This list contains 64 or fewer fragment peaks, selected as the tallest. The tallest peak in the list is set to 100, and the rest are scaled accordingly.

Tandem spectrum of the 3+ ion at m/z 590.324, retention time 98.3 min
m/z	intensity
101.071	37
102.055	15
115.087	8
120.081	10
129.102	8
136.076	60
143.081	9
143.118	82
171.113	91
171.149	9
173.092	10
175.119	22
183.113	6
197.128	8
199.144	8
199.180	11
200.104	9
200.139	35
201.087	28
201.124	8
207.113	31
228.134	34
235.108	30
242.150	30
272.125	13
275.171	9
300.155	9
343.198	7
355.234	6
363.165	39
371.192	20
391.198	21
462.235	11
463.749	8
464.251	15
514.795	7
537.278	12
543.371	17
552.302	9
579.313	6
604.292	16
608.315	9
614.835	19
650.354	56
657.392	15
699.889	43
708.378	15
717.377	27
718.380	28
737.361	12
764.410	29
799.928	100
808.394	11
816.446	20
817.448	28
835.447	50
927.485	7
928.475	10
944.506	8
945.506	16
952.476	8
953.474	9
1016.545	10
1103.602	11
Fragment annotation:
175.119 y1 +R
543.371 y4 +LVR
514.795 y8^2
579.313 y9^2 +E
614.835 y10^2 +A
650.354 y11^2 +A
699.889 y12^2 +V
764.410 y13^2 +E
799.928 y14^2 +A
835.447 y15^2 +A
171.113 b2 +VA
242.150 b3 +A
371.192 b4 +E
143.118 a2
343.198 a4
115.087 int. AA-CO
143.081 int. AA
173.092 int. AE-CO
201.087 int. AE
272.125 int. AAE
300.155 int. AEV
101.071 imm Q
102.055 imm E
Leading candidate: VAAEVAAEQIEDLVRR
Estimated probability: 99%
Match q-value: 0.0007
Precursor neutral mass: 1767.950 Da
Order taken from the database: Q9-D12, L13-R15
Further peaks fit a co-eluting peptide: LTFETQELAEAYAQR, charge 3, m/z 590.63; its peaks: y4 537.278, y5 608.315, y6 737.361, y7 808.394

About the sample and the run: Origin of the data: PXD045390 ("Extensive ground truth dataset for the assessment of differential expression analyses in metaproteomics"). Enzyme used for proteolysis: trypsin. Fragmentation was carried out by HCD, with Orbitrap Exploris 480 as the instrument.